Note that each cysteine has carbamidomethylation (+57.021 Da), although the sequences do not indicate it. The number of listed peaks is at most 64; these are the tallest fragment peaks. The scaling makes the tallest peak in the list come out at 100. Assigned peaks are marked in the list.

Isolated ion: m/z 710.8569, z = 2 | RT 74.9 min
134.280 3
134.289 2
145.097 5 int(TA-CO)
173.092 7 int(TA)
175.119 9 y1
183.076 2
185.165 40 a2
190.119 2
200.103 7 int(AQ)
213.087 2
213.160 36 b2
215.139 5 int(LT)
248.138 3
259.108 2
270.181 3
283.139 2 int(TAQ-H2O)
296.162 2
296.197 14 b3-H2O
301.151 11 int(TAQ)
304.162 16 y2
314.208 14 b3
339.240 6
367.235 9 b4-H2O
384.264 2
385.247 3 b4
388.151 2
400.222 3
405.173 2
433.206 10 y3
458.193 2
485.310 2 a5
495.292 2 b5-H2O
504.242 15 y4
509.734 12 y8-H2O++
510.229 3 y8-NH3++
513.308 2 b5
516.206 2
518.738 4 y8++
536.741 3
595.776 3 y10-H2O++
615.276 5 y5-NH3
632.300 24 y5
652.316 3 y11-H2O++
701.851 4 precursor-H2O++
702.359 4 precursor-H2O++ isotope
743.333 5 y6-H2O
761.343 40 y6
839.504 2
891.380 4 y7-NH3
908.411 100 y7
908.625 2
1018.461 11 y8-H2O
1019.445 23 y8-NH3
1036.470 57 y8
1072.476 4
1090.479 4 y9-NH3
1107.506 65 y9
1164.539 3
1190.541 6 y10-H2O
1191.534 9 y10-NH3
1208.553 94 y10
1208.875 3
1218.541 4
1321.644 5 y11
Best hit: VLTAQFEQAEER [99%]
Calculated monoisotopic mass: 1419.6994 Da
Matched intensity: 92%
Observed mass: 1419.699 Da

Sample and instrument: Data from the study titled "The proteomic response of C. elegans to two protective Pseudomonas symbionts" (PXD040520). Source organism: Caenorhabditis elegans. Conditions of this sample: material: whole body; genotype: wild type; treatment: Escherichia coli OP50 (control); time: 12 h post L4 (young adult); medium: peptone-free medium plates. Digestion was done with trypsin. Fragment spectra were generated by HCD and measured on Orbitrap Fusion Lumos.